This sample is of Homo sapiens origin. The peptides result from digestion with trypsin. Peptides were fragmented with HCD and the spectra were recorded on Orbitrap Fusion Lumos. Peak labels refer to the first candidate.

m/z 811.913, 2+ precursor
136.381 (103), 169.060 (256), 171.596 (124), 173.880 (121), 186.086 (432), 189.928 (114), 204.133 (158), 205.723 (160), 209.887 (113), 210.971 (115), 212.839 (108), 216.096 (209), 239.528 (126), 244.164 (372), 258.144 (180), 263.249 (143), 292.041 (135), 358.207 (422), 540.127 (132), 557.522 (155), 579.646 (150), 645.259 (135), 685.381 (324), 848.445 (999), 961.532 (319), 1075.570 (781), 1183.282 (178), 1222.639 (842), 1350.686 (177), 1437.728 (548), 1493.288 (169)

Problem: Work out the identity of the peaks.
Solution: 169.060 -> b2-NH3 | 186.086 -> b2 | 216.096 -> int QS | 244.164 -> y2 | 358.207 -> y3 | 645.259 -> b6-NH3 | 685.381 -> y6 | 848.445 -> y7 | 961.532 -> y8 | 1075.570 -> y9 | 1222.639 -> y10 | 1350.686 -> y11 | 1437.728 -> y12

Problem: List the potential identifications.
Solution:
* GQSQFNIYEVVNPK (confidence 0.99)

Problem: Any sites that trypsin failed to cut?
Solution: None were missed.

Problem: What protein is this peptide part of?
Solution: Copine-5 (CPNE5, Q9HCH3), residues 277 to 290.

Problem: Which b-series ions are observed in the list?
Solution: b2.

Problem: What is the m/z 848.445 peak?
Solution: mz=848.445; ion=y7; description=the last 7 residues (YEVVNPK), charge 1+